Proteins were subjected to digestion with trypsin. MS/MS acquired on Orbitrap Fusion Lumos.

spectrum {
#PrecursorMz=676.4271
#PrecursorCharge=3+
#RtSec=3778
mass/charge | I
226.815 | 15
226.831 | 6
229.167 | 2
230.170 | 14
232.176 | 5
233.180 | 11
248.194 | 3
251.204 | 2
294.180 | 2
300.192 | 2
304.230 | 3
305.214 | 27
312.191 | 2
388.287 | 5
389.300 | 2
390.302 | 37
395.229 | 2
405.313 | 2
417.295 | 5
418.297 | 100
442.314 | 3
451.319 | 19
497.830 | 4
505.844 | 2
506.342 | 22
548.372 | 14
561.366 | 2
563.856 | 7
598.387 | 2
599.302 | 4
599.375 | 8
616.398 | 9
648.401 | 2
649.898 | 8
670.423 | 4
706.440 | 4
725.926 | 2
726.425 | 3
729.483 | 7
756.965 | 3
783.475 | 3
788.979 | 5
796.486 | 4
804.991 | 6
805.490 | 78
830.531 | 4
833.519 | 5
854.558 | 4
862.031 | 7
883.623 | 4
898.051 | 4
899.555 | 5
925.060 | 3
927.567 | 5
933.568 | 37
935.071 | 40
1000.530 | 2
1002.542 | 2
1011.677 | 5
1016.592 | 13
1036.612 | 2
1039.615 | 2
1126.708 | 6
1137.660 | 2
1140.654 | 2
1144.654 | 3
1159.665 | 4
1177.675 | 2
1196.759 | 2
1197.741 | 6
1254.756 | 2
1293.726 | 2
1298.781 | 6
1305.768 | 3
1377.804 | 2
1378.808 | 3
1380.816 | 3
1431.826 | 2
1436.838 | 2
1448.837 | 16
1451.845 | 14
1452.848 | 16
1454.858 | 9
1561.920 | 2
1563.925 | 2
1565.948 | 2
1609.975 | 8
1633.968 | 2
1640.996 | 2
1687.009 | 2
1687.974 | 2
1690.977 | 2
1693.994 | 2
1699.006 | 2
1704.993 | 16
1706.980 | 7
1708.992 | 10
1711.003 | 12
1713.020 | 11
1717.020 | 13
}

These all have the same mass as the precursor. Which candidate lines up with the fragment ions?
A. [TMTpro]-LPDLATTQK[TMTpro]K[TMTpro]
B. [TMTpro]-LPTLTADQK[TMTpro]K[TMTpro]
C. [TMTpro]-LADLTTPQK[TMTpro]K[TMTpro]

Candidate B: [TMTpro]-LPTLTADQK[TMTpro]K[TMTpro]. Matches among the b and y ions: 12 for A, 22 for B and 11 for C.

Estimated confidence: high
Fragment annotation:
- int(PTL-H2O), 294.180
- tag ion, 305.214
- int(PTL), 312.191
- a1, 390.302
- b1, 418.297
- y2²⁺, 442.314
- y1, 451.319
- y3-NH3²⁺, 497.830
- y3²⁺, 506.342
- int(QK[TMTpro]), 561.366
- y4²⁺, 563.856
- b3-H2O, 598.387
- int(PTLTAD), 599.302
- y5²⁺, 599.375
- b3, 616.398
- y6²⁺, 649.898
- precursor-H2O³⁺, 670.423
- y7²⁺, 706.440
- b4, 729.483
- y8²⁺, 756.965
- b9²⁺, 788.979
- y9-H2O²⁺, 796.486
- y9²⁺, 805.490
- b5, 830.531
- y2, 883.623
- y3, 1011.677
- b7, 1016.592
- y4, 1126.708
- b8, 1144.654
- y5, 1197.741
- y6, 1298.781
- y9, 1609.975